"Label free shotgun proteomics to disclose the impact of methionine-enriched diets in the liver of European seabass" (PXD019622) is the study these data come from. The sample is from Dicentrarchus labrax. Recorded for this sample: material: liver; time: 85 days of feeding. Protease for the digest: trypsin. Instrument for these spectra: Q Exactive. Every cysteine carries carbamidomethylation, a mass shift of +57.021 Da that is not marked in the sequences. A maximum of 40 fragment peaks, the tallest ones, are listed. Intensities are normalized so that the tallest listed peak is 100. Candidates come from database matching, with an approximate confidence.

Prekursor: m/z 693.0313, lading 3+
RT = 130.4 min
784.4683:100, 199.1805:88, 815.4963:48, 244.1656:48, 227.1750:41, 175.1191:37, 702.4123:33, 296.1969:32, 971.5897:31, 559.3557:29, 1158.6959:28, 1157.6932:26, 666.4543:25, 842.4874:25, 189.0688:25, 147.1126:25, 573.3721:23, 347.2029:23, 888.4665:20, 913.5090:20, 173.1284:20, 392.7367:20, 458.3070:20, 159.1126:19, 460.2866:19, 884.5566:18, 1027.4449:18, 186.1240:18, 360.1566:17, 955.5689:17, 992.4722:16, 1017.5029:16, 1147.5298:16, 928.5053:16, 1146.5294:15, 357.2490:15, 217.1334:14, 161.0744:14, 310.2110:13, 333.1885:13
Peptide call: GMLPFDKDLFEPQTGLLR (90%)
Modifications: none | Mass error: +0.3 ppm | Protein: Mediator of RNA polymerase II transcription subunit 23 (med23, A0A8C4ECB2) | Position in protein: 258-275 | Measured neutral mass: 2076.072 Da
Peak annotations:
mz,ion
175.1191,y1
458.3070,y4
559.3557,y5
784.4683,y7
392.7367,y7²⁺
913.5090,y8
888.4665,y15²⁺
189.0688,b2
1017.5029,b9
161.0744,a2
360.1566,internal-PFD